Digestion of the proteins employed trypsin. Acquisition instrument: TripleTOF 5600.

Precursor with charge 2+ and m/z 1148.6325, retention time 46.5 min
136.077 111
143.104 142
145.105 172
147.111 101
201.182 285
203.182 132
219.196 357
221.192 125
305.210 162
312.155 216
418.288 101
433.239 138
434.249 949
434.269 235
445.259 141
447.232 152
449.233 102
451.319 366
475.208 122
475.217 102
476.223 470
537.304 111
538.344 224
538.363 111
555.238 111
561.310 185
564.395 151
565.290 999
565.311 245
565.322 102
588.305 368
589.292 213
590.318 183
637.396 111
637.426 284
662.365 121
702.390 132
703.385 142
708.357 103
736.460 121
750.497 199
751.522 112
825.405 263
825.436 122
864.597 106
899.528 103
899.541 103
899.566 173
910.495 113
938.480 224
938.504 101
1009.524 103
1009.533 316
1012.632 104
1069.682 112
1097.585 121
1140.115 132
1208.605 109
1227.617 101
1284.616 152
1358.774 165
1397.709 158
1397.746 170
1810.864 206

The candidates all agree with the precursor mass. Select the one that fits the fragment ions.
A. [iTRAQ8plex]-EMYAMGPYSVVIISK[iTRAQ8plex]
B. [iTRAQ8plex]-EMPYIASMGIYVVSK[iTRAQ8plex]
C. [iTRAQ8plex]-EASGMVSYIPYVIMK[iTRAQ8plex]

B fits best.

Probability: 99%
Peaks accounted for: 451.319 y1, 538.344 y2, 637.426 y3, 899.541 y5, 1012.632 y6, 1358.774 y10, 434.249 b1, 565.290 b2, 825.405 b4, 938.504 b5, 1009.533 b6, 1227.617 b8, 1284.616 b9, 1397.709 b10, 537.304 a2, 910.495 a5, 1140.115 precursor-17^2, 136.077 imm Y, 305.210 tag ion